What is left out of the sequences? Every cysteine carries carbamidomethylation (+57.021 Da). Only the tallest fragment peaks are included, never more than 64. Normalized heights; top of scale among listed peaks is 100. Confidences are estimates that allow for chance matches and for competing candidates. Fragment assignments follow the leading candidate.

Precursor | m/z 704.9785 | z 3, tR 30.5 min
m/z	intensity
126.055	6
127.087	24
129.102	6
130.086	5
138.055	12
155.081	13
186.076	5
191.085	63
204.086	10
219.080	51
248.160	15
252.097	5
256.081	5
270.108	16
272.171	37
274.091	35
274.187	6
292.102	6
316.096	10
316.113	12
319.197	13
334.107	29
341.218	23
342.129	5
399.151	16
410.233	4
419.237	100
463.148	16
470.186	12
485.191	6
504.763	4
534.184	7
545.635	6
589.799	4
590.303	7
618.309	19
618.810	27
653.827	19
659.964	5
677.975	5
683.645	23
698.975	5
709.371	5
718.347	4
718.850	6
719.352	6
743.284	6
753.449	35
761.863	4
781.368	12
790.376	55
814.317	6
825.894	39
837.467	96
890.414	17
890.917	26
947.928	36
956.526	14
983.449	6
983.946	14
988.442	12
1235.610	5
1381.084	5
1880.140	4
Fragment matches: y2 (248.160), y3 (319.197), y8 (837.467), y8++ (419.237), y11++ (589.799), y12 (1235.610), y12++ (618.309), y13++ (653.827), y14++ (718.347), y15++ (761.863), y16++ (790.376), y17++ (825.894), y18++ (890.414), y19++ (947.928), y20++ (983.449), b2 (219.080), b3 (334.107), b4 (463.148), b5 (534.184), y1-H2O (129.102), y1-NH3 (130.086), y8-H2O++ (410.233), y16-H2O++ (781.368), b2-CH4SO (155.081), b3-CH4SO (270.108), b3-H2O (316.096), b4-CH4SO (399.151), b5-CH4SO (470.186), b8-CH4SO (743.284), b9-CH4SO (814.317), a2 (191.085), p-CH4SO+++ (683.645), p-H2O+++ (698.975), internal-ADE (316.113), internal-PED (342.129), y12++ isotope (618.810), y14++ isotope (718.850), y14++ 2nd isotope (719.352), y18++ isotope (890.917)
Candidates: {"M(+15.99)ADEAGSEAGPEDPRGAHATK": "99%"}
Modified residues: oxidation on M1
Formula: C84H133N27O35S
Theoretical neutral mass: 2111.9178 Da
Share of listed intensity explained: 73%
Cleavages seen: 13 of 20
Taxon: Equus caballus
Measured neutral mass: 2111.914 Da
Order not shown by the fragments: P11-D13, P14-H18, T20-K21

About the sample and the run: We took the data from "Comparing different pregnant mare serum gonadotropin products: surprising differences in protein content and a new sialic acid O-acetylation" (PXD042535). Organism of origin: Equus caballus. Conditions of this sample: material: pregnant mare serum gonadotropin product; product: company D. The peptides come from proteins digested with trypsin. What were the spectra measured on? Q Exactive.